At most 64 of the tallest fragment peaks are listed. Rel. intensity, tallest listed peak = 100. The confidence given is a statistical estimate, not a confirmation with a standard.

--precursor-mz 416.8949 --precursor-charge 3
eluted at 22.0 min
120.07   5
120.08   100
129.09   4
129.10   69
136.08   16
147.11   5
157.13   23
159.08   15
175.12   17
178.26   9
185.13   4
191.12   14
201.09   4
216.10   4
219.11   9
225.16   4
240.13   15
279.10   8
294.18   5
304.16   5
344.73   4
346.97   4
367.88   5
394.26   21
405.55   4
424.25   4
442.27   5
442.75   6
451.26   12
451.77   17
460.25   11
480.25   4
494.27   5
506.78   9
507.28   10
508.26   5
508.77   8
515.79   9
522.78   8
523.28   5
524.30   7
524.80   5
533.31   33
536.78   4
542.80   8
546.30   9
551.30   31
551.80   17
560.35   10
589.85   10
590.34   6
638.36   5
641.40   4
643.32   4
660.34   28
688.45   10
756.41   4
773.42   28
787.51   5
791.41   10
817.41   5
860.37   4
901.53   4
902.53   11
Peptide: FAEKINKNER
Confidence: very high, 99%
Monoisotopic mass: 1247.6622 Da
Precursor mass error: +0.5 ppm
Matched intensity: 42%
Cleavages seen: 8 of 9
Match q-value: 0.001
Protein match: Protein flightless-1 homolog (FLII, Q13045)
Location: 675-684
Taxon: Homo sapiens
Measured neutral mass: 1247.663 Da
Peak assignments: Imm-F = 120.08 | y9^2 = 551.30 | y6 = 773.42 | y5 = 660.34 | y1 = 175.12 | a2 = 191.12 | y7^2 = 451.26 | y8-NH3^2 = 507.28 | y8-H2O^2 = 506.78 | b2 = 219.11 | y4 = 546.30 | y8^2 = 515.79 | y9-NH3^2 = 542.80 | y7-NH3^2 = 442.75 | y7-H2O^2 = 442.27 | y2 = 304.16 | y7 = 901.53 | y6-NH3 = 756.41 | int(AE) = 201.09 | y5-NH3 = 643.32

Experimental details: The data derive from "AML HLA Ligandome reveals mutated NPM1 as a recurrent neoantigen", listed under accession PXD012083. Sample source (organism): Homo sapiens. Sample conditions: clinical group: acute myeloid leukemia; extract: HLA-bound peptides (immunoprecipitation). Prep note: protease digestion skipped. MS2 fragmentation method: HCD.